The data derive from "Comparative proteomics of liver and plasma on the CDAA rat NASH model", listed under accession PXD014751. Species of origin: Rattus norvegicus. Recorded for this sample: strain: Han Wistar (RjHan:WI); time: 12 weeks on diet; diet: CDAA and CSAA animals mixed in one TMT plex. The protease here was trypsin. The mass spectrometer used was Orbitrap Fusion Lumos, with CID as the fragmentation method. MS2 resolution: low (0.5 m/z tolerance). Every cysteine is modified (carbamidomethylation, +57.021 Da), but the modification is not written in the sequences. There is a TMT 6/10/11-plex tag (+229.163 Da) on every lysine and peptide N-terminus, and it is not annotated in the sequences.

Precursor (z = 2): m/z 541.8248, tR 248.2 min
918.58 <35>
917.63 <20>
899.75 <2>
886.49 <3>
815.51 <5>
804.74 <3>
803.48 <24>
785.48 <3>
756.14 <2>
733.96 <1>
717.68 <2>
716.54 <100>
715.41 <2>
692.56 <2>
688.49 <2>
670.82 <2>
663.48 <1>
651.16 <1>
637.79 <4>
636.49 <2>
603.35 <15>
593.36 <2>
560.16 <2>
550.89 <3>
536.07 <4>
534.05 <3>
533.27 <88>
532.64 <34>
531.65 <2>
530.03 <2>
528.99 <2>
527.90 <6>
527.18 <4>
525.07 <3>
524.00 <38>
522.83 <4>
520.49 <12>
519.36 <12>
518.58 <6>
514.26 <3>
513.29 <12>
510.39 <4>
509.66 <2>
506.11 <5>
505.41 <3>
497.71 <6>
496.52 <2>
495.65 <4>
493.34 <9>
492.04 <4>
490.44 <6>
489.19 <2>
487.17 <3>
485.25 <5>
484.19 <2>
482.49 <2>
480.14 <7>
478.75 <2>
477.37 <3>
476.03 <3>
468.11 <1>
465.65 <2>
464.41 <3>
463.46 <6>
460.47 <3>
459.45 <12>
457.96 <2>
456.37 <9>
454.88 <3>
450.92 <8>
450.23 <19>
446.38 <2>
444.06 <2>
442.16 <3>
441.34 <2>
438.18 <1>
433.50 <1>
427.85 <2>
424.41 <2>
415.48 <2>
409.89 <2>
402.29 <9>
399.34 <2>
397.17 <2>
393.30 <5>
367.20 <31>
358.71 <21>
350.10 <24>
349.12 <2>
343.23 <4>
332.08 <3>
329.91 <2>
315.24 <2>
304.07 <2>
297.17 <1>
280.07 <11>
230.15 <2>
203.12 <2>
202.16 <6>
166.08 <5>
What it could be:
1. IFLISNF, 95%
PTMs: only the fixed ones
Error: -2.2 ppm
Precursor neutral mass: 1081.635 Da
Annotation: 166.08 -> y1; 280.07 -> y2; 343.23 -> b1; 349.12 -> y3-H2O; 350.10 -> y3-NH3; 367.20 -> y3; 480.14 -> y4; 533.27 -> precursor-H2O^2; 603.35 -> b3; 716.54 -> b4; 717.68 -> b4+i; 785.48 -> b5-H2O; 803.48 -> b5; 917.63 -> b6